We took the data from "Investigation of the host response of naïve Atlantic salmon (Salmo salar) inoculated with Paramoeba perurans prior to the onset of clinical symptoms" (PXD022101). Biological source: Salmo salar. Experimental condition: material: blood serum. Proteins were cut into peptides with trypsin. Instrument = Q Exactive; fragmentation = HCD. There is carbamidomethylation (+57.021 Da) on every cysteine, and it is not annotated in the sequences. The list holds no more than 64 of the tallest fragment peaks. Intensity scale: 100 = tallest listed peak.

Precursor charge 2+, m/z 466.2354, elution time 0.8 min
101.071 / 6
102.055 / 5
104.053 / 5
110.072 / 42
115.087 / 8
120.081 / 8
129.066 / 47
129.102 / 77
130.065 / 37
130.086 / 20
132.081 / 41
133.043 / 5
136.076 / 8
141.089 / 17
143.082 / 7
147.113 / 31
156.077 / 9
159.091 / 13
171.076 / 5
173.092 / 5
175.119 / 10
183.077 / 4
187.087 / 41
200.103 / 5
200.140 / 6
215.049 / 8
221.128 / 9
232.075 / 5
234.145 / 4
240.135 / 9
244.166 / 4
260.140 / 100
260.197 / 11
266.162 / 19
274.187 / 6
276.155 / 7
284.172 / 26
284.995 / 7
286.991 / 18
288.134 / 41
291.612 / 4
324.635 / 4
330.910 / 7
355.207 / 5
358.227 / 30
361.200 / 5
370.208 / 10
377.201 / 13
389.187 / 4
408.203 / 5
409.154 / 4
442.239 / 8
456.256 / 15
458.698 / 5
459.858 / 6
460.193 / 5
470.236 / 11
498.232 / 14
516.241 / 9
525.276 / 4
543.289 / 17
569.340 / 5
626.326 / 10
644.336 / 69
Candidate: TWTTSAHK (prob. 99%)
PTMs: none
Formula: C41H62N12O13
Error: +0.3 ppm
Share of listed intensity explained: 48%
Backbone bonds with an ion: 6 of 7
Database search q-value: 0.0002
From protein: Olfactomedin-4 (LOC106573648, A0A1S3MMF4)
Species: Salmo salar
Precursor neutral mass: 930.456 Da
Peaks accounted for: y1 at 147.113; y2 at 284.172; y3 at 355.207; y4 at 442.239; y5 at 543.289; y6 at 644.336; b2 at 288.134; y1-18 at 129.102; y1-17 at 130.086; y2-18 at 266.162; y5-18 at 525.276; y6-18 at 626.326; a2 at 260.140; imm(H) at 110.072; imm(W) at 159.091